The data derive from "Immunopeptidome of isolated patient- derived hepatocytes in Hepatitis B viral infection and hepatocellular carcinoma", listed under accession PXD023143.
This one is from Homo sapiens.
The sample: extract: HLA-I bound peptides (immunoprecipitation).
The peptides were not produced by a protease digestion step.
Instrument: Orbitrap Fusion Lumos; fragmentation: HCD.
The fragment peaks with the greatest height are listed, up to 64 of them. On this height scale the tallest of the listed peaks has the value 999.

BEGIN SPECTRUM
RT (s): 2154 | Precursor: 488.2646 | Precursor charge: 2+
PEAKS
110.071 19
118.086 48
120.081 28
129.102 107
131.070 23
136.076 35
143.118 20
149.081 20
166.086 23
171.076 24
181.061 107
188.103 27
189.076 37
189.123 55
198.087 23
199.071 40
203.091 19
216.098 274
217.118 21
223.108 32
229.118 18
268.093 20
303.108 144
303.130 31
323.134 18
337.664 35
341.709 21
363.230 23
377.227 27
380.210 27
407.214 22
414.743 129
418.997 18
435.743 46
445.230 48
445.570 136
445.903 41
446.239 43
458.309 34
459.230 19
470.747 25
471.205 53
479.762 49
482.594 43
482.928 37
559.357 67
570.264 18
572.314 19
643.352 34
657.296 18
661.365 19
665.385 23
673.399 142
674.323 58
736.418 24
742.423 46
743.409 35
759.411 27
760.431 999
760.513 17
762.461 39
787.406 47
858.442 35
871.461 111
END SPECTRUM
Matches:
- SQSNTRIAV | confident
Elemental formula: C39H70N14O15 | Precursor mass error: +0.1 ppm | Matched intensity: 57% | Backbone bonds with an ion: 7 of 8 | Protein: C-type lectin domain family 7 member A (CLEC7A, Q9BXN2) | Organism: Homo sapiens | Order not shown by the fragments: S1-Q2
Ions assigned: 760.431 = y7 | 216.098 = b2 | 673.399 = y6 | 871.461 = y8-NH3 | 559.357 = y5 | 674.323 = b6 | 189.123 = y2 | 118.086 = y1 | 787.406 = b7 | 742.423 = y7-H2O | 435.743 = y8-H2O²⁺ | 199.071 = b2-NH3 | 858.442 = b8 | 743.409 = y7-NH3 | 337.664 = b6²⁺ | 458.309 = y4 | 303.130 = b3 | 759.411 = a7 | 188.103 = a2 | 198.087 = b2-H2O | 459.230 = internal-SNTR | 657.296 = b6-NH3